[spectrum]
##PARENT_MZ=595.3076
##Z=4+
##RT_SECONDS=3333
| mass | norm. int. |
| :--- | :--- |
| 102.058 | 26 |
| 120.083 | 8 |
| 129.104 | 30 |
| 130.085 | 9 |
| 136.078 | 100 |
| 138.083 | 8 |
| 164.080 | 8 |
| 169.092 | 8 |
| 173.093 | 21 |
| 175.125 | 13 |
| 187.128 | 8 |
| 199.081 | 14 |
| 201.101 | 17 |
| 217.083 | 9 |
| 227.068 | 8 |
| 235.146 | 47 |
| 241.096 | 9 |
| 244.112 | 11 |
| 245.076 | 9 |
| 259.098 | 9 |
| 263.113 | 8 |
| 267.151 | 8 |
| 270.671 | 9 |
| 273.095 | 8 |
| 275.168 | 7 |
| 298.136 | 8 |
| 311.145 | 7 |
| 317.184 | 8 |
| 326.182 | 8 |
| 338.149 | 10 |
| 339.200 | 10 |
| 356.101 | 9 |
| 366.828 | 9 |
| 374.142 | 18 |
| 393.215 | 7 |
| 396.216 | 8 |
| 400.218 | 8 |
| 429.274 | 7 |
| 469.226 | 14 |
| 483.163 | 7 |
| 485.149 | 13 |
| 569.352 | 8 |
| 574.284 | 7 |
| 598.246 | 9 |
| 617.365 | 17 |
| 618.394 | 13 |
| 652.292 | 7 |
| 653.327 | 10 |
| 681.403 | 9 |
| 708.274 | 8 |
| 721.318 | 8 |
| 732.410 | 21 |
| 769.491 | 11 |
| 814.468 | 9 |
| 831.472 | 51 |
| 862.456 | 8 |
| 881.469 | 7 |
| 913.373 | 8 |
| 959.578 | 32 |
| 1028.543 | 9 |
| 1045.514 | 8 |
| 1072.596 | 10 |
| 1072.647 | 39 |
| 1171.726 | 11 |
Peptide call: YVAEEDEEIEVLKVDNTKVR [90%]
Mods: none; Monoisotopic mass: 2377.2013 Da; Matched intensity: 36%; Cleavages seen: 6 of 19; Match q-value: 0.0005; From protein: methylmalonyl-CoA mutase (Cgl1529, Q8NQA9); Location: 466-485; Taxon: Corynebacterium glutamicum; Neutral mass: 2377.201 Da; Order not shown by the fragments: Y1-E10, N16-R20
Assignments:
136.078	Imm-Y
235.146	a2+
617.365	y5+
732.410	y6+
831.472	y7+
959.578	y8+
1072.647	y9+
1171.726	y10+

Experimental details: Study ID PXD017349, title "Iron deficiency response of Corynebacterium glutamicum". Organism of origin: Corynebacterium glutamicum ATCC 13032. The study examines how the soil bacterium Corynebacterium glutamicum adjusts its proteome to iron limitation during growth in glucose minimal medium. Wild-type cells were grown with regular (36 µM) or low (1 µM) iron in biological triplicates, with technical replicates, and harvested in late exponential phase. They were analysed by shotgun nanoLC-MS/MS and SWATH-MS quantification. Sample conditions: strain: ATCC 13032; genotype: wild type; material: cells; medium: glucose minimal medium; time: late exponential phase; treatment: regular iron; dose: 36 µM iron. Protein digestion was performed with trypsin. Instrument: TripleTOF 6600.